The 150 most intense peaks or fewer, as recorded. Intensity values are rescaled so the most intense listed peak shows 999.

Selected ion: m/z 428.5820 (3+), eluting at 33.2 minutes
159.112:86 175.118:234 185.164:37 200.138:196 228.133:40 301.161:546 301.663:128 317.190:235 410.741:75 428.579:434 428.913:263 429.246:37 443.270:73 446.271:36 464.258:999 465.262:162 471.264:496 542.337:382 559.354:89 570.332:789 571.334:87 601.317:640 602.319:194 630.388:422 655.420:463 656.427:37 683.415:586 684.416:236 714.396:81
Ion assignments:
175.12,y1 +R
317.19,y3 +AA
464.26,y4 +F
601.32,y5 +H
301.16,y5 2+
714.40,y6 +I
471.26,b5
570.33,b6 +V
683.42,b7 +I
410.74,b8 2+ +H
443.27,a5
542.34,a6
655.42,a7
428.58,parent 3+
301.66,y5 2+ 13C
428.91,parent 3+ 13C
429.25,parent 3+ 13C2
465.26,y4 13C
571.33,b6 13C
602.32,y5 13C
656.43,a7 13C
684.42,b7 13C
Sequence: RGVSAVIHFAAR (99%)
Mods: none
Theoretical neutral mass: 1282.7258 Da
Explained intensity: 89%
Bonds covered: 6 of 11
Order taken from the database: R1-A5

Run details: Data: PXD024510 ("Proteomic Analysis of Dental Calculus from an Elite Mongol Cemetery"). For digestion, trypsin was used. The instrument in this experiment was Q Exactive.